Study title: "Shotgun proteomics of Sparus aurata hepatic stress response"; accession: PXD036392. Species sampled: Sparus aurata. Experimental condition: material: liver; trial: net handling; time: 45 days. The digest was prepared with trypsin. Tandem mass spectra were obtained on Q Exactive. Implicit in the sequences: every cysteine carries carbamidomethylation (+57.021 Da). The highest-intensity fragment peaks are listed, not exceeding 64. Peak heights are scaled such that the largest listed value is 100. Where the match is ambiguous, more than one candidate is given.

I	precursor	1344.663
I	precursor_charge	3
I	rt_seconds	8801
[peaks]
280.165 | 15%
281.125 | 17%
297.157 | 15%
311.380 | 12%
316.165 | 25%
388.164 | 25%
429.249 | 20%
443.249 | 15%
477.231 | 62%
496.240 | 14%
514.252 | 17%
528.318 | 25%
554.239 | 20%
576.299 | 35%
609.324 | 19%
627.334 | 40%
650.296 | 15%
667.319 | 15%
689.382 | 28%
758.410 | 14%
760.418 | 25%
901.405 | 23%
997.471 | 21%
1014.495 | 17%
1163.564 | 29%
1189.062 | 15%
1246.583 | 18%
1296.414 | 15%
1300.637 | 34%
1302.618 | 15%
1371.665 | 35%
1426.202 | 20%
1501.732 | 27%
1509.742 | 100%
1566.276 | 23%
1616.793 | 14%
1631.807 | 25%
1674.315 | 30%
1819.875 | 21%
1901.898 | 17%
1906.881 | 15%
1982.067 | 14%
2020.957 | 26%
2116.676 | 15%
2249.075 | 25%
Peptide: LCNPSLSELPAFLVNEGGLNSGFMIAHCTAAALVSENK, 0.90
Modifications: only the fixed ones
Chemical formula: C175H279N47O56S3
Share of listed intensity explained: 70%
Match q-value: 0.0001
Taxon: Sparus aurata
Observed mass: 4030.967 Da
Order taken from the database: L1-N3, P4-L6, S7-E8, P10-N15, E16-L19, N20-S21, G22-I25, C28-A31, S35-K38
Assignments:
  316.17 int(PAF)
  388.16 b3
  429.25 int(LPAF)
  443.25 int(LSEL)
  477.23 y4
  514.25 int(PSLSE)
  528.32 int(PAFLV)
  554.24 b5-H2O
  576.30 y5
  627.33 int(PSLSEL)
  667.32 b6-H2O
  689.38 y6
  760.42 y7
  901.41 b8
  997.47 b9-NH3
  1014.50 b9
  1163.56 y11
  1189.06 y23++
  1300.64 y12
  1371.67 y13
  1426.20 b27-H2O++
  1509.74 y29++
  1566.28 y30++
  1674.32 y32++
  1819.88 y17
  2020.96 y19